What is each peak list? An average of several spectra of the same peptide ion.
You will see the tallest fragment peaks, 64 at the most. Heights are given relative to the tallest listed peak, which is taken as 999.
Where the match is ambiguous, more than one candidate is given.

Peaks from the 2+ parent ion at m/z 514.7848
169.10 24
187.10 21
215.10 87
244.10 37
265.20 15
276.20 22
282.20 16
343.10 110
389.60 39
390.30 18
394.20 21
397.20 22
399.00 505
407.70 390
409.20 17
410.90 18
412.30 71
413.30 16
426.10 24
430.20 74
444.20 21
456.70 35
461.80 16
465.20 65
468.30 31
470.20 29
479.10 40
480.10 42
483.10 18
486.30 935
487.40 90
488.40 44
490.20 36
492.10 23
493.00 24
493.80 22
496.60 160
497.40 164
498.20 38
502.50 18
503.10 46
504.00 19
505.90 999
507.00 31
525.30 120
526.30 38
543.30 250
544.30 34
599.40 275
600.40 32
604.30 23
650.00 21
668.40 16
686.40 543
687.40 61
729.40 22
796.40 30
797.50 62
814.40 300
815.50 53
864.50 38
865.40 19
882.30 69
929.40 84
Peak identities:
187.10 a_2
215.10 b_2
276.20 y_2
343.10 b_3
407.70 y_7²⁺
430.20 b_4
465.20 y_8²⁺
468.30 y_4-H2O
486.30 y_4
487.40 y_4 iso1
505.90 precursor-H2O²⁺
525.30 b_5-H2O
543.30 b_5
544.30 b_5 iso1
599.40 y_5
600.40 y_5 iso1
668.40 y_6-H2O
686.40 y_6
687.40 y_6 iso1
796.40 y_7-H2O
797.50 y_7-NH3
814.40 y_7
815.50 y_7 iso1
864.50 b_8-H2O
929.40 y_8
Match: VDQSLPLEK
Reliability: confident, 99%
Monoisotopic mass: 1027.5550 Da
Share of listed intensity explained: 72%
Backbone bonds with an ion: 6 of 8
From protein: Uncharacterized protein C24B11.05 (SPAC24B11.05, Q09893)
Position in protein: 79-87
Organism: Schizosaccharomyces pombe

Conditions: The sample analysed here came from Schizosaccharomyces pombe. Method used for fragmentation: CID. Fragment m/z values are accurate only to about 0.5.